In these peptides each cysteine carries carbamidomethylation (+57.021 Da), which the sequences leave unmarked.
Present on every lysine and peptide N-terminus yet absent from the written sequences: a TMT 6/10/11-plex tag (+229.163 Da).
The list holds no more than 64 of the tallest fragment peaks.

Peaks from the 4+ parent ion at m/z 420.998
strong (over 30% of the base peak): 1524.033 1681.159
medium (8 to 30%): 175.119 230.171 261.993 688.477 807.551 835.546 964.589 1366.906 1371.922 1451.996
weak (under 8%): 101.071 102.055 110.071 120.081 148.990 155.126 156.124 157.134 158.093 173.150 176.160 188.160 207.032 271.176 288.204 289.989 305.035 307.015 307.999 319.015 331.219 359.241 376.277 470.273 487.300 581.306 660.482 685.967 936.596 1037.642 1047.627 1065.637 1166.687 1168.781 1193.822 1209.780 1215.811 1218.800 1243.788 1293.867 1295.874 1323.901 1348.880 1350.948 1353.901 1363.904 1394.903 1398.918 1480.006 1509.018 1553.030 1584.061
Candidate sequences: {"TKFETEQALR": "99%"}
Modifications: only the fixed ones
Explained intensity: 29%
Backbone bonds with an ion: 9 of 9
Measured neutral mass: 1679.963 Da
Order not shown by the fragments: none
Peaks accounted for:
101.071: Imm-Q
102.055: Imm-E
120.081: Imm-F
158.093: y1-NH3
175.119: y1
230.171: intact tag
271.176: y2-NH3
288.204: y2
331.219: b1
359.241: y3
470.273: y4-NH3
487.300: y4
660.482: a2
688.477: b2
807.551: a3
835.546: b3
936.596: a4
964.589: b4
1037.642: a5
1047.627: b5-H2O
1065.637: b5

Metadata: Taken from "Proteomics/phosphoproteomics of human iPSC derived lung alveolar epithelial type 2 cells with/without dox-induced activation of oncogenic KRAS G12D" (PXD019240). Organism of origin: Homo sapiens. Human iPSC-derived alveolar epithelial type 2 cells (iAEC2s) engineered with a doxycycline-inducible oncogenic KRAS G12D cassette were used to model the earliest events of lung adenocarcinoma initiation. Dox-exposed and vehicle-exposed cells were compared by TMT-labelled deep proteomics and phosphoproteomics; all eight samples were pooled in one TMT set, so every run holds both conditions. Experimental condition: strain: iPSC line with NKX2-1 GFP and SFTPC tdTomato reporters; material: iPSC-derived alveolar epithelial type 2 cells; genotype: doxycycline-inducible KRAS G12D in AAVS1; extract: whole proteome; tmt mix: doxycycline vs vehicle. Peptides were produced with trypsin as the protease. Source instrument: Q Exactive HF-X. Where isotope peaks gave a fragment's charge, it was converted to its singly charged m/z.